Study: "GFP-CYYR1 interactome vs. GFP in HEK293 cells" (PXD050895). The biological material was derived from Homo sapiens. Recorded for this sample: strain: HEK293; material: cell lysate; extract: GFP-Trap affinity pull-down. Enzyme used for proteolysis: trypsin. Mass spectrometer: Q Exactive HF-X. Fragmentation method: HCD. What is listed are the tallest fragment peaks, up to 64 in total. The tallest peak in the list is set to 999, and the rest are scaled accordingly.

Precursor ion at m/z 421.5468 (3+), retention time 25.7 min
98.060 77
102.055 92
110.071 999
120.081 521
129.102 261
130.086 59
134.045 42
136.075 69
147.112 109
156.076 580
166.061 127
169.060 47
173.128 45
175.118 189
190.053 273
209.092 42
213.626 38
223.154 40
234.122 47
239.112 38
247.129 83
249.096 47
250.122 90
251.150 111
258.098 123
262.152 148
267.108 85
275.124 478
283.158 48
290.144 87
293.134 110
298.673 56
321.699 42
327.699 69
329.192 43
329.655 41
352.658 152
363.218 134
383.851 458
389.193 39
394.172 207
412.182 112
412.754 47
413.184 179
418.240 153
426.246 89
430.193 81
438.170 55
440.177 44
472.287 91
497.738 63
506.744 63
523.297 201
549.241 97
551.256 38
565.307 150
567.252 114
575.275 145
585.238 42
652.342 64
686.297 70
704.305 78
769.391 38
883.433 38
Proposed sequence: IHENGFFKDR
ID confidence: very high
Modified residues: none
Chemical formula: C57H83N17O16
Calculated mass: 1261.6204 Da
Error: -1.4 ppm
Cleavages seen: 9 of 9
Order not shown by the fragments: none
What each peak is: 102.055 -> imm(E); 110.071 -> imm(H); 120.081 -> imm(F); 175.118 -> y1; 223.154 -> a2; 251.150 -> b2; 283.158 -> y4 2+; 290.144 -> y2; 383.851 -> y9 3+; 418.240 -> y3; 438.170 -> internal HENG; 497.738 -> y8-H2O 2+; 506.744 -> y8 2+; 551.256 -> b5; 565.307 -> y4; 575.275 -> y9 2+; 769.391 -> y6; 883.433 -> y7